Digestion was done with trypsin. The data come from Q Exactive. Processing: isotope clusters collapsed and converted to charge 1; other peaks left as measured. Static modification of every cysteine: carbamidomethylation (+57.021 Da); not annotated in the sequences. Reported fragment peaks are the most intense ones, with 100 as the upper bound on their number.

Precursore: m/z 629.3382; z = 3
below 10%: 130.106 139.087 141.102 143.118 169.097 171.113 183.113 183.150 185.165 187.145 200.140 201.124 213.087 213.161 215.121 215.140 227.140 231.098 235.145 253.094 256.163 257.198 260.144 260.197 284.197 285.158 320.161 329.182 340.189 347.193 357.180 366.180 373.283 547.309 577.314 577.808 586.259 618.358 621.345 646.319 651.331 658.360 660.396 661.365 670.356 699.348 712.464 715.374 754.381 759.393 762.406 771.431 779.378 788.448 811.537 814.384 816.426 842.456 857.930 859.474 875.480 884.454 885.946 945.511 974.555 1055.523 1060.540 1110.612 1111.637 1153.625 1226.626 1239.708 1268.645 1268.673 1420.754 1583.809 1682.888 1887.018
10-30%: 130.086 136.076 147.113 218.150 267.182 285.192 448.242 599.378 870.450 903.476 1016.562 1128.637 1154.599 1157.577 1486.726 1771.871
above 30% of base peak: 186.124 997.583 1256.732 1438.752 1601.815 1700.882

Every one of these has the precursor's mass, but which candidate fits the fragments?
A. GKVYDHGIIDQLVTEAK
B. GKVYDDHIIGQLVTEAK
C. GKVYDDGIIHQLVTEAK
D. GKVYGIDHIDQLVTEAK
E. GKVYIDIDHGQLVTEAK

GKVYGIDHIDQLVTEAK (D).

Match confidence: 0.99
Assigned peaks:
147.113 → y1
218.150 → y2
347.193 → y3
448.242 → y4
547.309 → y5
660.396 → y6
788.448 → y7
903.476 → y8
1016.562 → y9
1153.625 → y10
577.314 → y10²⁺
1268.645 → y11
1601.815 → y14
1700.882 → y15
186.124 → b2
285.192 → b3
618.358 → b6
870.450 → b8
1226.626 → b11
670.356 → b12²⁺
1438.752 → b13
130.086 → y1-NH3
200.140 → y2-H2O
201.124 → y2-NH3
329.182 → y3-H2O
771.431 → y7-NH3
1583.809 → y14-H2O
1682.888 → y15-H2O
169.097 → b2-NH3
267.182 → b3-H2O
715.374 → b7-H2O
1420.754 → b13-H2O
257.198 → a3
842.456 → a8
143.118 → int GI-CO
171.113 → int GI
185.165 → int LV-CO
213.087 → int TE-H2O
213.161 → int LV
231.098 → int TE
253.094 → int DH
320.161 → int VYG
357.180 → int IDQ
366.180 → int IDH
136.076 → immonium Y